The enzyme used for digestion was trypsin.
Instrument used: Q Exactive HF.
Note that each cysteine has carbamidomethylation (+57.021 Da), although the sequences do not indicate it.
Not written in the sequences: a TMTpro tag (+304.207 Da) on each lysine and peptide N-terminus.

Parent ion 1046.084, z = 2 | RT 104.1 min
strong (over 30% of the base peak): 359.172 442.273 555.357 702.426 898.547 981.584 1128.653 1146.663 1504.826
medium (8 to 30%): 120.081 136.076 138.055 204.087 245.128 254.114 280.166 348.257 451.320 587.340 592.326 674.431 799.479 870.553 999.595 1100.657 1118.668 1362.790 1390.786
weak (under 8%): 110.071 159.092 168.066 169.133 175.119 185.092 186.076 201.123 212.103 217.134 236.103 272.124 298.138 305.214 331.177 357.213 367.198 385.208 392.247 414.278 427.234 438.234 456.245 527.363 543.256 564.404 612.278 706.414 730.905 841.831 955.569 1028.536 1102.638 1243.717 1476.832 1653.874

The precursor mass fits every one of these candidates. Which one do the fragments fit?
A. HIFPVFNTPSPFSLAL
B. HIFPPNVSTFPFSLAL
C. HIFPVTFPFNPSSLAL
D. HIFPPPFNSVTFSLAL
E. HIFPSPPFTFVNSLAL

Final answer: C, HIFPVTFPFNPSSLAL.

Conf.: 0.99
Peak labels: 110.071 imm(H), 120.081 imm(F), 185.092 internal PS, 201.123 internal VT, 212.103 internal NP, 217.134 internal FP-28, 245.128 internal FP, 254.114 internal PSS-18, 272.124 internal PSS, 305.214 cleaved tag, 359.172 internal PFN, 385.208 internal PSSL, 414.278 a(1), 442.273 b(1), 456.245 internal PSSLA, 527.363 a(2), 543.256 internal PFNPS, 555.357 b(2), 587.340 y(6), 674.431 a(3), 702.426 b(3), 799.479 b(4), 870.553 a(5), 898.547 b(5), 981.584 b(6)-18, 999.595 b(6), 1118.668 a(7), 1128.653 b(7)-18, 1146.663 b(7), 1243.717 b(8), 1362.790 a(9), 1390.786 b(9), 1476.832 a(10), 1504.826 b(10)